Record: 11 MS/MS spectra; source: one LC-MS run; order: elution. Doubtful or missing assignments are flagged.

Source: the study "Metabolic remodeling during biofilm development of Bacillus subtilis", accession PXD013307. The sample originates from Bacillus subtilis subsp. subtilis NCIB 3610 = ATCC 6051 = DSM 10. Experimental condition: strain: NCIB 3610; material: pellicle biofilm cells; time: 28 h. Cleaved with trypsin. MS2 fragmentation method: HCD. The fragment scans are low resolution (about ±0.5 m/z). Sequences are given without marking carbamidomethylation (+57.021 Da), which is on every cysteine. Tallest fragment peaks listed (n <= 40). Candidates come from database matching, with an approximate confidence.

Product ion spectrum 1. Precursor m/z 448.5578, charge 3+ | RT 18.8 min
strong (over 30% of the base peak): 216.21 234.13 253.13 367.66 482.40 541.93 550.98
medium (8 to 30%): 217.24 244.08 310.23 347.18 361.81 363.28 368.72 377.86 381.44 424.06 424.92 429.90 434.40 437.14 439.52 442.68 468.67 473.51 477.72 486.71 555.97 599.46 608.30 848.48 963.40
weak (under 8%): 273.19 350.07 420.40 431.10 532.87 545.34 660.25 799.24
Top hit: GWHDSSEK(+70.04)ISK
Estimated confidence: 80%
Not ruled out: none found
Ion assignments: 550.98: y9²⁺, 367.66: y9³⁺, 216.21: a2 or y2-H2O, 541.93: y9-H2O²⁺, 482.40: y8²⁺, 234.13: y2, 244.08: b2, 381.44: y6²⁺, 429.90: y10³⁺, 424.92: y7²⁺, 848.48: y7, 555.97: b9²⁺, 963.40: y8, 599.46: b10²⁺, 442.68: p-H2O³⁺, 347.18: y3, 799.24: b7, 545.34: y4, 273.19: y4²⁺

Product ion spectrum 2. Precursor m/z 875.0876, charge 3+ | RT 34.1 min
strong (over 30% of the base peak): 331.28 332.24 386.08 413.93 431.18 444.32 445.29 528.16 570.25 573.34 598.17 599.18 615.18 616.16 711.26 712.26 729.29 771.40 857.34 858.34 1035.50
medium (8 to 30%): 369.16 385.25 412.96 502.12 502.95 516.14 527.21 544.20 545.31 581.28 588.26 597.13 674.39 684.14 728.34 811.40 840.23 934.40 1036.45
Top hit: KWSTYEQIDDSAYTYSNGKPIR selected as M+1
Estimated confidence: 75%
Not ruled out: none found
Ion assignments: 570.25: y5, 1035.50: y9, 771.40: y7, 385.25: y3, 934.40: y8

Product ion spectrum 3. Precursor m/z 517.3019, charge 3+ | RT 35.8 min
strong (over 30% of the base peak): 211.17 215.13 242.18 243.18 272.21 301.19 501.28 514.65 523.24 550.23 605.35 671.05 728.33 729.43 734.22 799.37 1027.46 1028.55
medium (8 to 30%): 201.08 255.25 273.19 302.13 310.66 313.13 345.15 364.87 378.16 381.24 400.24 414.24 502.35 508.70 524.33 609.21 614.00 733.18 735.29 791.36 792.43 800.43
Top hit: PIIQAPMAGGITKPR
Estimated confidence: 99%
Not ruled out: none found
Bond coverage: 9 of 14
Ion assignments: 514.65: y10²⁺, 501.28: y4, 211.17: b2, 550.23: y11²⁺, 728.33: y7, 272.21: y2, 523.24: b5, 799.37: y8, 1027.46: y10, 729.43: y7 13C, 800.43: y8 13C, 400.24: y3, 614.00: y12²⁺, 364.87: y7²⁺, 201.08: y3²⁺, 502.35: y4 13C, 524.33: b5 13C

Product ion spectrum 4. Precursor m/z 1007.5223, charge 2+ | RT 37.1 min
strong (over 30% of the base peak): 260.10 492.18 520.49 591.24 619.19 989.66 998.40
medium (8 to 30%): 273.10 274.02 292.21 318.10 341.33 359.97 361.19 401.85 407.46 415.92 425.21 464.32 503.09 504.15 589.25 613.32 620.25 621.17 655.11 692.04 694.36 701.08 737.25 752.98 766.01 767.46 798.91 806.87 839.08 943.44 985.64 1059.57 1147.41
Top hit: KYDIVFTSGATEANNAALK selected as M+1
Estimated confidence: 99%
Not ruled out: none found
Bond coverage: 5 of 18
Ion assignments: 619.19: b5, 520.49: b4, 998.40: p-H2O²⁺, 591.24: a5, 260.10: y2, 492.18: a4, 274.02: b2-H2O, 1059.57: y11, 292.21: b2, 613.32: y6-NH3, 503.09: b4-NH3

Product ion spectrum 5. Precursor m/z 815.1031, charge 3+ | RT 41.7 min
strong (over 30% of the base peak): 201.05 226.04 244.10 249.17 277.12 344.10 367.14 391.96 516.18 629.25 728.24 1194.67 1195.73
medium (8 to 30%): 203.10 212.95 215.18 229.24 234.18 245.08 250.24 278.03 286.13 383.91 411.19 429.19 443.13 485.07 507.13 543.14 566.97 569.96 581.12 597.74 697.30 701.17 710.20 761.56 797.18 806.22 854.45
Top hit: LYDIDVANENTPQQIVISGPKK selected as M+1
Estimated confidence: 90%
Not ruled out: none found
Bond coverage: 7 of 21
Ion assignments: 249.17: a2, 391.96: b3, 1194.67: y11, 629.25: y6, 1195.73: y11 13C, 728.24: y7, 516.18: y5, 277.12: b2, 710.20: y7-H2O, 215.18: y4²⁺, 701.17: b6-H2O, 597.74: y11²⁺, 411.19: y4-H2O, 429.19: y4

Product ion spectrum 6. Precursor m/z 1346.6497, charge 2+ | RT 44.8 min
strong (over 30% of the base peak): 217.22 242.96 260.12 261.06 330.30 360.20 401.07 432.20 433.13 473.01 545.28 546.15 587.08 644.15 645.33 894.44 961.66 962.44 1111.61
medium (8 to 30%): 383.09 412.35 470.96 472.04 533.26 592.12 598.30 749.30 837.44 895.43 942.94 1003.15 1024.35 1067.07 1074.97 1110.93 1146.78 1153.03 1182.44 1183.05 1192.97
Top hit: SEIAAPSSEMKNDEMEGQIVIGDLK selected as M+1
Estimated confidence: 85%
Not ruled out: none found
Bond coverage: 9 of 24
Ion assignments: 432.20: y4, 260.12: y2, 545.28: y5, 330.30: b3, 401.07: b4, 217.22: b2, 644.15: y6, 546.15: y5 13C, 472.04: b5, 383.09: b4-H2O, 1003.15: b10, 1110.93: y20²⁺, 1024.35: b19²⁺

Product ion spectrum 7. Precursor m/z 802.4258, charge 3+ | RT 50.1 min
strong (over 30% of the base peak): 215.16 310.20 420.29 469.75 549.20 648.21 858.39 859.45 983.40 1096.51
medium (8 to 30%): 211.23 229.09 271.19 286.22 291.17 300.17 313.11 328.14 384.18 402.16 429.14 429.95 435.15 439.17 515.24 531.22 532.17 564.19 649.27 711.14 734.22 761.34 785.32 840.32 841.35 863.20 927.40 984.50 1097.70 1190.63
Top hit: ITLANNPSHLEFIN(-17.03)PIVEGSTR
Estimated confidence: 30%
Not ruled out: none found
Ion assignments: 858.39: y8, 648.21: y6, 420.29: y4, 859.45: y8 13C, 549.20: y5, 215.16: b2, 310.20: b3-H2O, 1096.51: y20²⁺, 429.95: y8²⁺, 761.34: y7, 1190.63: b11, 840.32: y8-H2O, 649.27: y6 13C, 402.16: y4-H2O, 328.14: b3, 300.17: a3, 531.22: y5-H2O or b10²⁺

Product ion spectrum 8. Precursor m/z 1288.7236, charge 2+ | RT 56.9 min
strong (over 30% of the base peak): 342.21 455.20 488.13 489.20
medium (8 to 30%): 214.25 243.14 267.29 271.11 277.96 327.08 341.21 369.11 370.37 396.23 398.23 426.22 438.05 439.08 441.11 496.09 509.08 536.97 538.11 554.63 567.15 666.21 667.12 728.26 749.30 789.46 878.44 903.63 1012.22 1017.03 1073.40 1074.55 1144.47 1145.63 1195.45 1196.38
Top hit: LVNAGVPVGNQAVVLAGINDSVPIMK selected as M+1
Estimated confidence: 85%
Not ruled out: none found
Bond coverage: 8 of 25
Ion assignments: 488.13: y4, 455.20: b5, 489.20: y4 13C, 438.05: b5-NH3, 1144.47: y11, 1073.40: y10, 398.23: b4, 1074.55: y10 13C, 1145.63: y11 13C, 327.08: b3, 728.26: y14²⁺, 277.96: y2, 789.46: y7 or b9-H2O

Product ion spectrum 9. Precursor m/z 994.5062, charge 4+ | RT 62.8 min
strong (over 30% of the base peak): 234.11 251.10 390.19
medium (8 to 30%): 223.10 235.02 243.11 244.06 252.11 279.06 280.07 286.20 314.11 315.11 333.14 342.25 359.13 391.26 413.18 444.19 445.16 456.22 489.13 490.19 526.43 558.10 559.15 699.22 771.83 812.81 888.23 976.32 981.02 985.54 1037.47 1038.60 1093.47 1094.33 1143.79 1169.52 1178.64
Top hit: GQELTVQEASPESFEGVN(+0.98)IALFSAGGSVSQALAPEAVKR
Estimated confidence: 20%
Not ruled out: GQELTVQ(+0.98)EASPESFEGVNIALFSAGGSVSQALAPEAVKR (confidence 15%); GQELTVQEASPESFEGVNIALFSAGGSVSQALAPEAVKR selected as M+1 (confidence 5%); GQELTVQEASPESFEGVNIALFSAGGSVSQ(+0.98)ALAPEAVKR (confidence 5%)
Ion assignments for the first candidate: 1094.33: y22²⁺, 888.23: y18²⁺, 699.22: y6, 1143.79: y23²⁺, 315.11: b3, 456.22: y4-NH3, 1169.52: y11, 286.20: y2-NH3

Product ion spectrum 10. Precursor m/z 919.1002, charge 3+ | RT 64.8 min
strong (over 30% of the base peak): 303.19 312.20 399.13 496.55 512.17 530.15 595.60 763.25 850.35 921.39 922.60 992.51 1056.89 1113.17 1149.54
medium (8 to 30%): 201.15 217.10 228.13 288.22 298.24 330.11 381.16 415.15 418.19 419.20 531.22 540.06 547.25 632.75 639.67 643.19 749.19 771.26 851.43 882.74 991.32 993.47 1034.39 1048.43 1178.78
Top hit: TPISMLQGYSEAIVDDIASSEEDRK selected as M+1
Estimated confidence: 80%
Not ruled out: none found
Ion assignments: 921.39: y8, 303.19: y2, 850.35: y7, 992.51: y18²⁺, 512.17: b5-H2O, 399.13: b4, 1056.89: y19²⁺, 530.15: b5, 763.25: y6, 1149.54: y10, 312.20: b3, 1113.17: y20²⁺, 1034.39: y9, 381.16: b4-H2O, 771.26: b7, 643.19: b6 or y17³⁺, 547.25: y4, 1178.78: y21²⁺, 639.67: b12²⁺, 991.32: b9, 851.43: y7 13C, 882.74: y16²⁺, 418.19: y3, 632.75: y11²⁺

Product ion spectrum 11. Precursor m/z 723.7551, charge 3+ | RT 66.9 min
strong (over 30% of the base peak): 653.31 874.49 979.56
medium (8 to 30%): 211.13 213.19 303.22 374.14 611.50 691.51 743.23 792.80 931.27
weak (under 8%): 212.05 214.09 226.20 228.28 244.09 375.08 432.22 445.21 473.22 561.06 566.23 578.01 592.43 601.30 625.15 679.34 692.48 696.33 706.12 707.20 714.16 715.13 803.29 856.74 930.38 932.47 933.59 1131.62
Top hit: LVPLYVQLLK(+70.04)ELEEEGVK
Estimated confidence: 25%
Not ruled out: none found
Ion assignments: 653.31: y16³⁺, 792.80: y13²⁺, 213.19: b2, 743.23: y12²⁺, 303.22: y3, 803.29: y7, 228.28: y2-H2O, 432.22: y4